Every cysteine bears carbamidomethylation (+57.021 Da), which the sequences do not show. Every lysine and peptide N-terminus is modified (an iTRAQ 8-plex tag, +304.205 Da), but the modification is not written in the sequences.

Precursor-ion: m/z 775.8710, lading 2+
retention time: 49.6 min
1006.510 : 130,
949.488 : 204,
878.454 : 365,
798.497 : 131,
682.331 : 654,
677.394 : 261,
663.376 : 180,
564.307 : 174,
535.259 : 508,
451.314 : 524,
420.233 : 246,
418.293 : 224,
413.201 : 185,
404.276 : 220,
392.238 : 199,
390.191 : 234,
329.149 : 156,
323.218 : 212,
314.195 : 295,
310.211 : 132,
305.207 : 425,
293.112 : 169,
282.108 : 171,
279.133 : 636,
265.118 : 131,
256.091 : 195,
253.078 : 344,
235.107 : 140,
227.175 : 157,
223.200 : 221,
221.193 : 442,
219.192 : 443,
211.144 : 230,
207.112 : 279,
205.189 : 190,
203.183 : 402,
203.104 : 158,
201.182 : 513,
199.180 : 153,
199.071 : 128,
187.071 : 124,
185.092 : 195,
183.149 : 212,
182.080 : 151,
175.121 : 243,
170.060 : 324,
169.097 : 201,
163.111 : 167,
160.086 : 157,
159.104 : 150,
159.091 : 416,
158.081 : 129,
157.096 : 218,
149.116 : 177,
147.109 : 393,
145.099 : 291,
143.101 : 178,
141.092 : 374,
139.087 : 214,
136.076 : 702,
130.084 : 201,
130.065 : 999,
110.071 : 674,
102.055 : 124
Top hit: DDFPVAGESFY
Est. probability: 0.99
Alternatives: none
PTMs: only the fixed ones | Intensity explained: 19% | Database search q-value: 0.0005 | Organism: Penaeus vannamei | Stretches of unproven order: P4-V5, E8-S9
Peak labels:
y1+: 182.080
y2+: 329.149
b1+: 420.233
b2+: 535.259
b3+: 682.331
b5+: 878.454
b6+: 949.488
b7+: 1006.510
a1+: 392.238
immonium E: 102.055
immonium Y: 136.076

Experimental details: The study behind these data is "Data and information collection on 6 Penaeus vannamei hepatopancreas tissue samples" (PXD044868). Species of origin: Penaeus vannamei. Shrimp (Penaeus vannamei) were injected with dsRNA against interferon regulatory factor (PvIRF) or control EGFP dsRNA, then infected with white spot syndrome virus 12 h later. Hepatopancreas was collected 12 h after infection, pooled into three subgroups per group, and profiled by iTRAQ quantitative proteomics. Conditions of this sample: material: hepatopancreas; treatment: white spot syndrome virus infection; time: 12 h post infection. Protease for the digest: trypsin. Run on Q Exactive HF.